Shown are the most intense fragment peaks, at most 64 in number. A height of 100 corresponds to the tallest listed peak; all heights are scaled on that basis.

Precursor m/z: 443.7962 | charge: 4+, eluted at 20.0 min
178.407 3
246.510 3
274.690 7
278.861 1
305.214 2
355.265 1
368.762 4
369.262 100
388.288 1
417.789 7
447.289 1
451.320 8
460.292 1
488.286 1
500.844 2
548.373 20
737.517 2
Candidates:
#1 [TMTpro]-K[TMTpro]PPPPVPK[TMTpro] (almost certain, 98%)
Chemical formula: C66[13C]21H145N13[15N]6O18; Theoretical neutral mass: 1771.1542 Da; Explained intensity: 89%; Bonds covered: 4 of 7; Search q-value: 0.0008; Source protein: Disks large-associated protein 4 (DLGAP4, Q9Y2H0); Organism: Homo sapiens
Assignments: y2^2 (274.690) | intact tag (305.214) | b1^2 (369.262) | b2^2 (417.789) | y1 (451.320) | internal-PPPPV (488.286) | y2 (548.373) | b1 (737.517)

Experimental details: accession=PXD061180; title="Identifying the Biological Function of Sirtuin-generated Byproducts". The sample originates from Homo sapiens. Sample details: strain: HCT116; material: cell lysate; extract: soluble fraction after 48-58 °C heat gradient; multiplexed treatments: water control, O-acetyl-ADP-ribose, ADP-ribose, nicotinamide, NAD, AMP (1 mM each). The enzyme used for digestion was trypsin. The mass spectrometer used was Orbitrap Fusion Lumos, with HCD as the fragmentation method.